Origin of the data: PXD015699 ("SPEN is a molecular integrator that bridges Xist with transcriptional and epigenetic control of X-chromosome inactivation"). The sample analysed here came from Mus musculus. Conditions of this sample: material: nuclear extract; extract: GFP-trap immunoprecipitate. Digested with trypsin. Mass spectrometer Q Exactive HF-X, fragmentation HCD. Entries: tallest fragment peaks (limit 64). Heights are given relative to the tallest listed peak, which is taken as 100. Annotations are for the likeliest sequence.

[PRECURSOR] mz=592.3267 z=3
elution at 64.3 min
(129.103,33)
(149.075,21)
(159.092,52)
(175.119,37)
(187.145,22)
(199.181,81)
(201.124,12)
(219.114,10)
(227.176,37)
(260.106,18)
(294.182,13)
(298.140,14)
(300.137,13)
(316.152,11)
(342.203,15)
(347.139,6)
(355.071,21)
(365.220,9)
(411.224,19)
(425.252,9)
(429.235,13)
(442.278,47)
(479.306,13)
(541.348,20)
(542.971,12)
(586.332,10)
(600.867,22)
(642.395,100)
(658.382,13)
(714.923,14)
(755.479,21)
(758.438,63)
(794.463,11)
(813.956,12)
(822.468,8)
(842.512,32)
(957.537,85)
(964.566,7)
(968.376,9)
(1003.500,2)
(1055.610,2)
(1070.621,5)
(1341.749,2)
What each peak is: y1 (175.12) | y8++ (479.31) | y10++ (600.87) | y11++ (658.38) | y12++ (714.92) | y13++ (758.44) | y14++ (822.47) | b2 (260.11) | b3 (347.14) | y9-NH3 (1055.61) | y14-NH3++ (813.96) | SLD-H2O internal (298.14) | SLD internal (316.15)
Proposed peptide: MQSLDKDIVALMVRR
P(correct): 0.99
Mass error: -0.6 ppm
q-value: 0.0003
Residues whose order the peaks leave open: K6-D7, I8-R14